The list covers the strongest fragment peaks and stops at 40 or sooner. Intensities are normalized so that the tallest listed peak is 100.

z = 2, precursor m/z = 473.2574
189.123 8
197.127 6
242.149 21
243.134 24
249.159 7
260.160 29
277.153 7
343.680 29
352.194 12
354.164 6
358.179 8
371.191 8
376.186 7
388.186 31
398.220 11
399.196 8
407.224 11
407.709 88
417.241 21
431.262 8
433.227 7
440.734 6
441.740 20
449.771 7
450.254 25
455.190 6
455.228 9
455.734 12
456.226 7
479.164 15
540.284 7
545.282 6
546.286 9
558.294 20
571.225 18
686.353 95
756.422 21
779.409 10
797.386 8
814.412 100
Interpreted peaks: y2-H2O (242.149), y2-NH3 (243.134), y2 (260.160), b3 (358.179), y3-NH3 (371.191), b5-H2O (540.284), b5 (558.294), b6 (686.353), b7-NH3 (797.386), b7 (814.412)
Candidates: {"M[Oxidation]PISLQQI": "98%"}
Mods: oxidation on M1; Calculated monoisotopic mass: 944.5001 Da; Mass error: +0.2 ppm; Explained intensity: 42%; Bond coverage: 4 of 7; Protein's organism: Homo sapiens; Precursor neutral mass: 944.500 Da

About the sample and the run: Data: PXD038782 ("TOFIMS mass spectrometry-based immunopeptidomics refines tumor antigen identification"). Sampled organism(s): Homo sapiens. Conditions of this sample: extract: HLA ligand immunoaffinity purification; method: Orbitrap Fusion Lumos DDA. Data were acquired on peptides that had not been treated with a protease. Fragmented using CID.